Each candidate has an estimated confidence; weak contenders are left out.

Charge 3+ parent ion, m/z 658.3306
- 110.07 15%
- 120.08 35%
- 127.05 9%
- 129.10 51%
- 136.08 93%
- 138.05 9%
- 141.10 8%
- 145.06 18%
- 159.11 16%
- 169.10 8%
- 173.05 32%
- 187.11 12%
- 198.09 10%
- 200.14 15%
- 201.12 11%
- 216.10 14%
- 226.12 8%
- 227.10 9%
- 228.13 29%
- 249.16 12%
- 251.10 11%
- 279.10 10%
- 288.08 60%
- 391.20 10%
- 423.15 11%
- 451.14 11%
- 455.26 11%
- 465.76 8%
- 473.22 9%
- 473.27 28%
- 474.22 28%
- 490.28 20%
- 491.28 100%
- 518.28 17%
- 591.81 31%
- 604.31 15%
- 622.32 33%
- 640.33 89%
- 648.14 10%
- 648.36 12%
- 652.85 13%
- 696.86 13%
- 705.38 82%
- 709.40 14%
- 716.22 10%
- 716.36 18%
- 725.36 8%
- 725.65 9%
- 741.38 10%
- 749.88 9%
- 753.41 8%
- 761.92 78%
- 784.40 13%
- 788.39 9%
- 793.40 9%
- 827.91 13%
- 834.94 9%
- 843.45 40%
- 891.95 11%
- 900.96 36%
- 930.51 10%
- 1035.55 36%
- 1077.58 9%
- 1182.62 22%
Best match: DGDYINIFPKRKAAYDS (90%)
PTMs: none; Chemical formula: C89H133N23O28; Monoisotopic mass: 1971.9690 Da; Precursor error: +0.5 ppm; Backbone bonds with an ion: 7 of 16; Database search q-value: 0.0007; Source protein: Adhesion G protein-coupled receptor L4 (ADGRL4, Q9HBW9); Residues: 275-291; Organism: Homo sapiens; Order not fixed by the main ion series: D1-G2, P9-S17
Explained peaks:
- 110.07 15% ?
- 120.08 35% Imm-F
- 127.05 9% ?
- 129.10 51% ?
- 136.08 93% Imm-Y
- 138.05 9% ?
- 141.10 8% ?
- 145.06 18% a2
- 159.11 16% ?
- 169.10 8% ?
- 173.05 32% b2
- 187.11 12% ?
- 198.09 10% ?
- 200.14 15% int. KA
- 201.12 11% ?
- 216.10 14% ?
- 226.12 8% ?
- 227.10 9% ?
- 228.13 29% int. IN
- 249.16 12% ?
- 251.10 11% int. DY-CO
- 279.10 10% int. DY
- 288.08 60% b3
- 391.20 10% int. YIN
- 423.15 11% a4
- 451.14 11% b4
- 455.26 11% ?
- 465.76 8% ?
- 473.22 9% ?
- 473.27 28% ?
- 474.22 28% ?
- 490.28 20% ?
- 491.28 100% ?
- 518.28 17% y9²⁺
- 591.81 31% y10²⁺
- 604.31 15% ?
- 622.32 33% ?
- 640.33 89% ?
- 648.14 10% ?
- 648.36 12% y11²⁺
- 652.85 13% ?
- 696.86 13% y12-NH3²⁺
- 705.38 82% y12²⁺
- 709.40 14% ?
- 716.22 10% ?
- 716.36 18% ?
- 725.36 8% ?
- 725.65 9% ?
- 741.38 10% ?
- 749.88 9% ?
- 753.41 8% y13-NH3²⁺
- 761.92 78% y13²⁺
- 784.40 13% ?
- 788.39 9% ?
- 793.40 9% ?
- 827.91 13% ?
- 834.94 9% y14-NH3²⁺
- 843.45 40% y14²⁺
- 891.95 11% ?
- 900.96 36% y15²⁺
- 930.51 10% ?
- 1035.55 36% y9
- 1077.58 9% ?
- 1182.62 22% y10

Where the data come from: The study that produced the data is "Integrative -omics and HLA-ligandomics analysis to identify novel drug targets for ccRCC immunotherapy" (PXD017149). Sample species: Homo sapiens. Sample conditions: material: tumor tissue; clinical group: clear cell renal cell carcinoma; extract: HLA class II peptides (Tü39 and L243 immunoprecipitation). Protease treatment was omitted before the peptides were measured. The mass spectrometer used was LTQ Orbitrap, with HCD as the fragmentation method.